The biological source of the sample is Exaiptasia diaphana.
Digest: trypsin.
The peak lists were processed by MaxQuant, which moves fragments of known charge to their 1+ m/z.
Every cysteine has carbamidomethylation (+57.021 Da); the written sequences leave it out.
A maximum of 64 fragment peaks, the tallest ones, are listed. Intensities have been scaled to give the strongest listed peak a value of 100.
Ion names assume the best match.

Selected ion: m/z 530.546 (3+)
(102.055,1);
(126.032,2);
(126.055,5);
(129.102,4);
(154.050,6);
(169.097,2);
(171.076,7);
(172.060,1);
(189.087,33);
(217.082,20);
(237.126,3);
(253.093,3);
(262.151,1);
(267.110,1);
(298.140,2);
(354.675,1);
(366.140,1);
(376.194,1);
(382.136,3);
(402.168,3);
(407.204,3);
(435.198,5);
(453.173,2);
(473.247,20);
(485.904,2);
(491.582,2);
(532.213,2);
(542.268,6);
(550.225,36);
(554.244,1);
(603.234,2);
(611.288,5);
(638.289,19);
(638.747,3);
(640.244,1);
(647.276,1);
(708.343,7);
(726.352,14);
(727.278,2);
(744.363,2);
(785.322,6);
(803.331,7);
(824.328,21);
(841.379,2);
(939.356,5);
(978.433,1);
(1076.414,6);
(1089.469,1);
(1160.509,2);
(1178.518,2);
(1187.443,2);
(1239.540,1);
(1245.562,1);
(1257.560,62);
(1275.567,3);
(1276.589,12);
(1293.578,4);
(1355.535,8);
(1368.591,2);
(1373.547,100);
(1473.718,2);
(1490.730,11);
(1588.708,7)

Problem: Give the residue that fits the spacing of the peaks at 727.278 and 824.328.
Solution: The gap comes to 97.050. The residue that fits is proline (P), residue mass 97.053.

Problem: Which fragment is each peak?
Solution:
262.151  y2 +SR
376.194  y3 +N
473.247  y4 +P
237.126  y4^2
640.244  y5 +S[+79.9663]
727.278  y6 +S
824.328  y7 +P
939.356  y8 +D
1076.414  y9 +H
603.234  y10^2 +E
638.747  y11^2 +A
1373.547  y12 +P
217.082  b2 +SE
542.268  y5-H3PO4
726.352  y7-H3PO4
841.379  y8-H3PO4
978.433  y9-H3PO4
1187.443  y10-H2O
554.244  y10-H3PO4^2
1178.518  y11-H3PO4
1275.567  y12-H3PO4
1355.535  y12-H2O
638.289  y12-H3PO4^2
189.087  a2
169.097  int PA
253.093  int HD
267.110  int EH
298.140  int EPA
382.136  int EHD
435.198  int PAEH
453.173  int AEHD
550.225  int PAEHD
647.276  int PAEHDP
102.055  imm E

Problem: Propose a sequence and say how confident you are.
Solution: SEPAEHDPSS[+79.9663]PNSR (confident, 99%)

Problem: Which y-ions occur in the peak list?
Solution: y2, y3, y4, y5, y6, y7, y8, y9, y10, y11 and y12.

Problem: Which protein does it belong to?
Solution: MADS-box domain-containing protein (A0A913X451), residues 396 to 409.

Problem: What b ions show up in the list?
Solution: b2.

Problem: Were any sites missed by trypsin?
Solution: No.